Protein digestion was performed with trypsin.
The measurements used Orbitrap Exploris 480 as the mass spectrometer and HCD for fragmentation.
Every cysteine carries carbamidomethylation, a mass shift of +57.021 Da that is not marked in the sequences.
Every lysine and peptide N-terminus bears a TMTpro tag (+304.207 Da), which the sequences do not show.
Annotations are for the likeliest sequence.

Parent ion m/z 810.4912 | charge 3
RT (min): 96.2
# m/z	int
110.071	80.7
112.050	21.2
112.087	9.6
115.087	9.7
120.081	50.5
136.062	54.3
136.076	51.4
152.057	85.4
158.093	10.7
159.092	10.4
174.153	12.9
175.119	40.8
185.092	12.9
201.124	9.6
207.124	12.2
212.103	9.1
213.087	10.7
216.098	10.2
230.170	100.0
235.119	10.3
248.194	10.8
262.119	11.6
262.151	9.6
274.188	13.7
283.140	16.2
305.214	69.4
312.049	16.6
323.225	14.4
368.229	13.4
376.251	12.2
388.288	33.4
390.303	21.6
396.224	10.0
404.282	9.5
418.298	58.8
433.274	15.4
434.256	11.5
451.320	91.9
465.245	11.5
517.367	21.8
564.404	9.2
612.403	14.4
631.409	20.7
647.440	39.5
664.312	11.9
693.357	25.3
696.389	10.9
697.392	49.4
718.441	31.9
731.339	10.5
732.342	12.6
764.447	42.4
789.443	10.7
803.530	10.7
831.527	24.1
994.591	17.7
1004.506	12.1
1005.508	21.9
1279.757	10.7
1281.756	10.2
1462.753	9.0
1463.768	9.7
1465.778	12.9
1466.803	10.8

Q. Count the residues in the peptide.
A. 14 residues.

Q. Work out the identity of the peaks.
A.
- 451.320: y1 +K
- 647.440: y3 +PV
- 612.403: y6^2+ +GSK
- 418.298: b1 +L
- 517.367: b2 +V
- 631.409: b3 +N
- 718.441: b4 +S
- 831.527: b5 +L
- 994.591: b6 +Y
- 390.303: a1
- 803.530: a5
- 789.443: int(PDGSK)
- 136.076: imm Y
- 305.214: whole tag

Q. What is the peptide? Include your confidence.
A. LVNSLYPDGSKPVK
Certainty: very high, 99%
Runners-up: none found

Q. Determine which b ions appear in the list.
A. b1, b2, b3, b4, b5 and b6.

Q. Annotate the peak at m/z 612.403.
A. The peak at m/z 612.403 is assigned to y6^2+, which represents the last 6 residues (GSKPVK), charge 2+.

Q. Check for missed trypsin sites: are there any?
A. No missed cleavages.

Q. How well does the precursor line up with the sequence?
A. Using the theoretical m/z of 810.4910, one obtains an error of +0.3 ppm.